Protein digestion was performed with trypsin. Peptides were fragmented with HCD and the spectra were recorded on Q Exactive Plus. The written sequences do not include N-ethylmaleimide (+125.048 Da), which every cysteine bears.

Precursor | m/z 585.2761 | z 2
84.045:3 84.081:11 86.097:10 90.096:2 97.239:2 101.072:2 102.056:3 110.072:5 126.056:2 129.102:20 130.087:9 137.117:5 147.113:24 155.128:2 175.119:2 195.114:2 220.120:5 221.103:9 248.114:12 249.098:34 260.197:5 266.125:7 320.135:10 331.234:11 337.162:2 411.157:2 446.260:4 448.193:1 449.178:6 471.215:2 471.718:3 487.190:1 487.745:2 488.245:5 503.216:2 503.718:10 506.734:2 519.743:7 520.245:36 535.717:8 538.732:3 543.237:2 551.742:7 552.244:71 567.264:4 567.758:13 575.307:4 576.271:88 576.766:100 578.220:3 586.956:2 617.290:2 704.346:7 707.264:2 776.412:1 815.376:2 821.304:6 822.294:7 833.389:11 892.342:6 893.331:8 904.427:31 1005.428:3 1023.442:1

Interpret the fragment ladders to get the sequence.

Charge 2+ and m/z 585.2761 put the neutral mass of the precursor at 1168.538 Da.

Take water plus a proton (19.018) as the start and read the y series from the C-terminus:
y1 147.113: +128.095 = K
y2 260.197: +113.084 = L/I
y3 331.234: +71.037 = A
y4 446.260: +115.026 = D
y5 575.307: +129.047 = E
y6 704.346: +129.039 = E
y7 833.389: +129.043 = E
y8 904.427: +71.038 = A
Going from the last y ion to the whole peptide (MH+): 265.12 = tentatively H + Q, order unknown

b-ion ladder, read starting at the N-terminus, from a single proton (1.007):
b2 266.125: +265.118 = tentatively H + Q, order unknown
b3 337.162: +71.037 = A
b? 1023.442: +686.280 = residues not identified by this step
Delta (MH+ - H2O - last b): 128.09 = K

That gives [265.118]AEEEDALK; these steps do not settle the rest. I and L are not distinguished.

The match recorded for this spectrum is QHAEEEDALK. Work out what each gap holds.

265.118: QH, 265.117 by calculation
The peptide's calculated mass is 1168.536 Da.

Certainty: confident
Labelled peaks: 84.05 (E-H2O immonium), 84.08 (K-NH3 immonium), 86.10 (L/I immonium), 101.07 (a1), 102.06 (E immonium), 110.07 (H immonium), 129.10 (y1-H2O), 130.09 (y1-NH3), 147.11 (y1), 248.11 (b2-H2O), 249.10 (b2-NH3), 260.20 (y2), 266.13 (b2), 320.14 (b3-NH3), 331.23 (y3), 337.16 (b3), 411.16 (b7-H2O²⁺), 446.26 (y4), 448.19 (b4-H2O), 449.18 (b4-NH3), 503.22 (b9-H2O²⁺), 575.31 (y5), 576.27 (parent-H2O²⁺), 576.77 (parent-NH3²⁺), 578.22 (b5-NH3), 704.35 (y6), 707.26 (b6-NH3), 815.38 (y7-H2O), 821.30 (b7-H2O), 822.29 (b7-NH3), 833.39 (y7), 892.34 (b8-H2O), 893.33 (b8-NH3), 904.43 (y8), 1005.43 (b9-H2O), 1023.44 (b9)